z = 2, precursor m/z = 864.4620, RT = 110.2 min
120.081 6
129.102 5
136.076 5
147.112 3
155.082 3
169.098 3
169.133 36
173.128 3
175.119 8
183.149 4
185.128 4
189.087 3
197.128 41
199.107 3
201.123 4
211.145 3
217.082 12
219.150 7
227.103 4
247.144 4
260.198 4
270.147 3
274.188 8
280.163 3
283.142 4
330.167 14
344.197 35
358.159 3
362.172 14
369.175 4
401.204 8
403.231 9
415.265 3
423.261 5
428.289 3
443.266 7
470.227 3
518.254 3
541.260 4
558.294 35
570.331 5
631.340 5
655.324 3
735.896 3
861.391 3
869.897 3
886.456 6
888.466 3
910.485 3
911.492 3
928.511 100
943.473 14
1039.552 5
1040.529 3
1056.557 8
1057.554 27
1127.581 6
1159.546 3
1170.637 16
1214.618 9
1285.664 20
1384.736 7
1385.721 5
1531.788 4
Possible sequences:
  SELALSALGGC(cam)VFYLK (90%)
Modifications: carbamidomethylation on C11
Calculated mass: 1726.8964 Da
Error: +7.6 ppm
Matched intensity: 19%
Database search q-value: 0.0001
Source protein: DNA mismatch repair protein Msh6 (MSH6, P52701)
Residues: 677-692
Marked peaks:
* 147.112 = y1
* 260.198 = y2
* 423.261 = y3
* 570.331 = y4
* 886.456 = y7
* 943.473 = y8
* 1056.557 = y9
* 1127.581 = y10
* 1214.618 = y11
* 217.082 = b2
* 330.167 = b3
* 401.204 = b4
* 129.102 = y1-H2O
* 189.087 = a2
* 120.081 = imm(F)
* 136.076 = imm(Y)

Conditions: Organism of origin: Homo sapiens. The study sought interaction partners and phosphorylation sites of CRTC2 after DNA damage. Sample conditions: strain: HCCLM3; material: cells; treatment: ionizing irradiation; extract: CRTC2 pull-down, tryptic digest. Digestion protease: trypsin. Instrument: Orbitrap Eclipse, HCD.